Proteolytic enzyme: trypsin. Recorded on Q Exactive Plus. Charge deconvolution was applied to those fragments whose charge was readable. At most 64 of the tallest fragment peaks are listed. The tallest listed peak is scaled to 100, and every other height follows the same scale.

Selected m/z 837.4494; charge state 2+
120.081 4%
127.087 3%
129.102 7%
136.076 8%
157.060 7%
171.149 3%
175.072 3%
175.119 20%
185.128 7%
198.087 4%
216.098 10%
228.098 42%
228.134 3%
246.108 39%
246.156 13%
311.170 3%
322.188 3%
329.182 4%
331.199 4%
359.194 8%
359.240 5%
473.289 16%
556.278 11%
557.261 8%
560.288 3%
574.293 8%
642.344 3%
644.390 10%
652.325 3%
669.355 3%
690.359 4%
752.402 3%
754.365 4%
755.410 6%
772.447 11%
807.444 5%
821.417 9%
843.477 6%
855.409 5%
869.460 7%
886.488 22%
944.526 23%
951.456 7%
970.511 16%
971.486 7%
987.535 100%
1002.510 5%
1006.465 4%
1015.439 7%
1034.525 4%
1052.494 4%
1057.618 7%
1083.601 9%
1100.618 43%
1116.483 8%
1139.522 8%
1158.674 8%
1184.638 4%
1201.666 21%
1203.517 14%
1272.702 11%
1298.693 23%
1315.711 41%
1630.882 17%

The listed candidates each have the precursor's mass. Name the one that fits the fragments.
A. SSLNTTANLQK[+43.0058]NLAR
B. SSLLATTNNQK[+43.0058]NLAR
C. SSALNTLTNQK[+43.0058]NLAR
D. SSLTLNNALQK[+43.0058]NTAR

SSALNTLTNQK[+43.0058]NLAR, choice C.

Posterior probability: 90%
Ions assigned: 987.535 (y8), 1100.618 (y9), 228.098 (b3-H2O), 1315.711 (y11), 246.108 (b3), 1298.693 (y11-NH3), 886.488 (y7), 1201.666 (y10), 175.119 (y1), 970.511 (y8-NH3), 473.289 (y4), 246.156 (y2), 772.447 (y6), 556.278 (b6-H2O), 644.390 (y5), 216.098 (int(NT)), 1083.601 (y9-NH3), 359.194 (b4), 557.261 (b6-NH3), 157.060 (b2-H2O), 185.128 (int(AL)), 869.460 (y7-NH3), 755.410 (y6-NH3), 359.240 (y3), 329.182 (int(LNT)), 331.199 (a4), 198.087 (int(NT-H2O)), 1184.638 (y10-NH3), 228.134 (int(LN)), 669.355 (b7-H2O), 311.170 (int(LNT-H2O)), 175.072 (b2)